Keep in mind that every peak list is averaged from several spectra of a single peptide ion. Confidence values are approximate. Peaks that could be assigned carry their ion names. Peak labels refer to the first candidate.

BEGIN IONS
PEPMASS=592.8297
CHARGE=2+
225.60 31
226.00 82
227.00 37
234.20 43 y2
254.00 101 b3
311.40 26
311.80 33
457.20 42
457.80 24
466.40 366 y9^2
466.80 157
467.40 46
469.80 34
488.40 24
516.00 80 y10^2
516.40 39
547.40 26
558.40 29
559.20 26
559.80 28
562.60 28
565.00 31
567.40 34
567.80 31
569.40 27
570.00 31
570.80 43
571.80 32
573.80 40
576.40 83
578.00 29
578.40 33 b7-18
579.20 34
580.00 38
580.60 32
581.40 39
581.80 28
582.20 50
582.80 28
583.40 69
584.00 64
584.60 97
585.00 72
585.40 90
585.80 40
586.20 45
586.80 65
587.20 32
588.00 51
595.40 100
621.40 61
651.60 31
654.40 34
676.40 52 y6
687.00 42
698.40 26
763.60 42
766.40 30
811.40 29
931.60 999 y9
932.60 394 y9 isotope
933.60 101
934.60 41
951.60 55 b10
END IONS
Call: GPVPASSLLESK
Certainty: probable, 90%
Molecular formula: C52H89N13O18; Calculated mass: 1183.6449 Da; Share of listed intensity explained: 46%; Bonds covered: 4 of 11

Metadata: Taxon: Danio rerio. Precursors were fragmented using CID. Low-resolution MS/MS; allow 0.5 m/z on fragment masses.